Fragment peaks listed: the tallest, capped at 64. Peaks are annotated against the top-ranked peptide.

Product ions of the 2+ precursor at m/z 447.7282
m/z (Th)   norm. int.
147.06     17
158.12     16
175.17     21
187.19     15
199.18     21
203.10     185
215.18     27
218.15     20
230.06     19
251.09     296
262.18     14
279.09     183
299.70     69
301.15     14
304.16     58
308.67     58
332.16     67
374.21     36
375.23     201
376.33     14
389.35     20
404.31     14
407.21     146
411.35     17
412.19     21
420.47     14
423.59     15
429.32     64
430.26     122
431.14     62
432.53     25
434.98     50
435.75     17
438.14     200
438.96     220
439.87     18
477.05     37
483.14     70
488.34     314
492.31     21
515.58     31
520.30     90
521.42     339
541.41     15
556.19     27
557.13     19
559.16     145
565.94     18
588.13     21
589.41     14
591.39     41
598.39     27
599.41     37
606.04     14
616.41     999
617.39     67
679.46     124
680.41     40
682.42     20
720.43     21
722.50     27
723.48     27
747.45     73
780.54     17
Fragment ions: y1 = 175.17; y2 = 304.16; y3 = 375.23; y4 = 488.34; y5 = 616.41; y5++ = 308.67; y6 = 747.45; y6++ = 374.21; b2 = 279.09; b3 = 407.21; b4 = 520.30; b5 = 591.39; b6 = 720.43; y5-H2O = 598.39; y5-NH3 = 599.41; a2 = 251.09; a4 = 492.31; prec-H2O++ = 438.96; y3 iso1 = 376.33; y5 iso1 = 617.39
Assignment: FMQLAER
Est. probability: 99%
Intensity explained: 58%
Bond coverage: 6 of 6
Protein match: Multifunctional fusion protein (aroK, A0A1M5TSE4)
Protein positions: 240-246
Observed mass: 893.442 Da

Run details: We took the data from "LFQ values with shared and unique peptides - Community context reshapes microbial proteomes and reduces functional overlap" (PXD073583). Sample conditions: medium: YCFA medium. Proteins were subjected to digestion with trypsin. For these spectra the fragmentation method was CID. MS2 resolution: low (0.5 m/z tolerance).